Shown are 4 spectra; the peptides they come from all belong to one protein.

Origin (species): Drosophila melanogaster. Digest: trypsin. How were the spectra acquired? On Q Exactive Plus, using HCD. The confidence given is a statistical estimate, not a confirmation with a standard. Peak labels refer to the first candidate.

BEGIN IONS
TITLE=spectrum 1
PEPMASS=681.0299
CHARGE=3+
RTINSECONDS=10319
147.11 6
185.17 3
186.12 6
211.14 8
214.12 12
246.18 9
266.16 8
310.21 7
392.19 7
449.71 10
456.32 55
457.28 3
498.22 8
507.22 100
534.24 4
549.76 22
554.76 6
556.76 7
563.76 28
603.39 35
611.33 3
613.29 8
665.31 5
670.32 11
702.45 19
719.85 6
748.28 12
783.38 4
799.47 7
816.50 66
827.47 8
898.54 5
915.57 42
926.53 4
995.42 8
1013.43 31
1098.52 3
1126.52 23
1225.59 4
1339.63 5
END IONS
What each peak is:
147.11 y1
186.12 int. VN-CO
211.14 int. PI
214.12 int. VN
246.18 y2
266.16 b2
310.21 int. PIV
392.19 b7++
449.71 b8++
456.32 y4
457.28 int. VFPI
498.22 b9-H2O++
507.22 b9++
554.76 b10-H2O++
563.76 b10++
603.39 y5
611.33 b5
613.29 b11++
670.32 b12++
702.45 y6
719.85 b13++
783.38 b7
799.47 y7-NH3
816.50 y7
898.54 y8-NH3
915.57 y8
995.42 b9-H2O
1013.43 b9
1098.52 a10
1126.52 b10
1225.59 b11
1339.63 b12
First choice: HKPTFGDDDIVNVFPIVK
Match confidence: near certain

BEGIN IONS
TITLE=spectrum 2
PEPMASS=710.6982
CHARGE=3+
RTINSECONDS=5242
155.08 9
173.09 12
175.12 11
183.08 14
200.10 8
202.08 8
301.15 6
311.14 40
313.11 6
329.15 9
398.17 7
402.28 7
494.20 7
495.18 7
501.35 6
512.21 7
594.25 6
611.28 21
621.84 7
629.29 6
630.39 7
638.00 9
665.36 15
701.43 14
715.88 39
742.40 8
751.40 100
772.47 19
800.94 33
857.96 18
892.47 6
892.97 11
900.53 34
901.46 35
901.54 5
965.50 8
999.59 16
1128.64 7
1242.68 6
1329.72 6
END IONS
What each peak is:
173.09 a2
175.12 y1
183.08 b2-H2O
200.10 int. AQ
202.08 int. SN
301.15 a3
311.14 b3-H2O
329.15 b3
398.17 b4-H2O
402.28 y3
501.35 y4
512.21 b5-H2O
611.28 b6-H2O
621.84 y11++
629.29 b6
630.39 y5
665.36 y12++
701.43 y6
715.88 y13++
742.40 y14-H2O++
751.40 y14++
772.47 y7
800.94 y15++
857.96 y16++
892.47 y17-H2O++
892.97 y17-NH3++
900.53 y8
965.50 y18++
999.59 y9
1128.64 y10
1242.68 y11
1329.72 y12
First choice: EAQSNVATSNEVQAAEVVKR
Match confidence: near certain

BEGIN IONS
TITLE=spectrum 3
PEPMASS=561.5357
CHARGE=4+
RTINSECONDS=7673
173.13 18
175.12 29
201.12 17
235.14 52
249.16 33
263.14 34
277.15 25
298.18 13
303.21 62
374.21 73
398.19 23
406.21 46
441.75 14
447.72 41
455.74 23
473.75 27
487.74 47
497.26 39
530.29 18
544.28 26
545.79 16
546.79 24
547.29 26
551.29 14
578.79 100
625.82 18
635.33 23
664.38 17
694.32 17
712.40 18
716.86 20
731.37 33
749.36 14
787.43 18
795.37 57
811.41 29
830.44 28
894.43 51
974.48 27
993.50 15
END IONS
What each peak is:
173.13 int. VT-CO
175.12 y1
201.12 int. VT
235.14 int. YV-CO
249.16 int. YL-CO
263.14 int. YV
277.15 int. YL
303.21 y2
398.19 y6++
406.21 b7++
447.72 y7++
487.74 b8++
497.26 y8++
544.28 b9++
546.79 y9-CH4SO++
547.29 y4
551.29 b5
578.79 y9++
625.82 b10++
635.33 y10++
664.38 b6
694.32 y5
716.86 y11++
731.37 y6-CH4SO
795.37 y6
811.41 b7
830.44 y7-CH4SO
894.43 y7
974.48 b8
993.50 y8
First choice: KLHGDLM[+15.9949]YLYVVTM[+15.9949]EDKR
Match confidence: near certain

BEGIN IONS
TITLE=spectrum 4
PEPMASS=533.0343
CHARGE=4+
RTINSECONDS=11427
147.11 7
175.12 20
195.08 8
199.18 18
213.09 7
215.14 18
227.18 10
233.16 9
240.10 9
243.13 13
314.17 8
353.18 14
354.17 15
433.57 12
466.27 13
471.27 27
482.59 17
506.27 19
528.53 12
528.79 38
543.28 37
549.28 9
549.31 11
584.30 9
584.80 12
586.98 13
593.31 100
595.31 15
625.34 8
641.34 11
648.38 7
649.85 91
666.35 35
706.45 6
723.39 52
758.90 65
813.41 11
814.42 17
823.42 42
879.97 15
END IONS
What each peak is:
175.12 y1
199.18 int. LL-CO
215.14 int. EL-CO
227.18 int. LL
240.10 b2-H2O
243.13 int. EL
314.17 int. LEA
353.18 b3-H2O
354.17 b3-NH3
433.57 y10+++
466.27 b4-H2O
471.27 y7++
482.59 y11+++
506.27 y12+++
528.53 prec-H2O++++
528.79 y8++
549.28 y13+++
549.31 y4
584.30 y9-H2O++
584.80 y9-NH3++
586.98 y14+++
593.31 y9++
595.31 b5-H2O
641.34 y10-NH3++
648.38 y5
649.85 y10++
666.35 b6-H2O
723.39 y11++
758.90 y12++
813.41 b7-H2O
814.42 y13-H2O++
823.42 y13++
879.97 y14++
First choice: QELLEAFIEDRHVNFIR
Match confidence: near certain

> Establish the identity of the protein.
Protein clueless (clu, A1ZAB5).

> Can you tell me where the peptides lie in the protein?
KLHGDLMYLYVVTMEDKR (320-337), QELLEAFIEDRHVNFIR (695-711), EAQSNVATSNEVQAAEVVKR (784-803), HKPTFGDDDIVNVFPIVK (1077-1094).

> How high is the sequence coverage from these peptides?
Out of 1448 residues, 73; that is 5%.